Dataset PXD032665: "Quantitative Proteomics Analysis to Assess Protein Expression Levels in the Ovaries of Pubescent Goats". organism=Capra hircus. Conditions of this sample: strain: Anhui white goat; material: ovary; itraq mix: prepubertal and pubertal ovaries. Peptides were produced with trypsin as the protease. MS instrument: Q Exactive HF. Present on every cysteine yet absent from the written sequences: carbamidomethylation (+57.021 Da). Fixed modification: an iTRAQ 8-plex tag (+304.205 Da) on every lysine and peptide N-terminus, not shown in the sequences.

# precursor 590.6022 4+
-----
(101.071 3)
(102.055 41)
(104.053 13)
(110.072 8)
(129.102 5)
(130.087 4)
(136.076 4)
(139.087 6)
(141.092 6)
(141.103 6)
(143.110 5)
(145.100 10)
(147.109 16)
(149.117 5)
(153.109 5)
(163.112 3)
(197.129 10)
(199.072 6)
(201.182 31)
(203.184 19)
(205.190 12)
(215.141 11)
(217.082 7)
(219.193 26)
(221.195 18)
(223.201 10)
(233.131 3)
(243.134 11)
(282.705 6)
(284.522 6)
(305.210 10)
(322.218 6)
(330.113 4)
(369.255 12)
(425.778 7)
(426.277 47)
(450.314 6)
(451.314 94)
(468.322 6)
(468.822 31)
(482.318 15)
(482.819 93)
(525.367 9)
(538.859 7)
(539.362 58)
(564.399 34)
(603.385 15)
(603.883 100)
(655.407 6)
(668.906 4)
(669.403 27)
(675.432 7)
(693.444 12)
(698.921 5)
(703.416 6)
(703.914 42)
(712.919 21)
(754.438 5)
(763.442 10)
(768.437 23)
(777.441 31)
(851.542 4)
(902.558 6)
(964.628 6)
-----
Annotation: 603.883 b5 2+; 451.314 y1; 482.819 b3 2+; 539.362 b4 2+; 426.277 b2 2+; 703.914 b7-H2O 2+; 102.055 immonium E; 564.399 y2; 777.441 b8 2+; 669.403 b6 2+; 768.437 b8-H2O 2+; 712.919 b7 2+; 104.053 immonium M; 369.255 b1 2+; 693.444 y3; 243.134 internal IE; 305.210 whole tag; 675.432 y3-H2O; 217.082 internal SE; 282.705 y2 2+; 964.628 b3; 851.542 b2
Call: KNLIEMSELEIK - 99%
Intensity explained: 64% | Bonds covered: 11 of 11 | Neutral mass: 2358.380 Da | Residues whose order the peaks leave open: none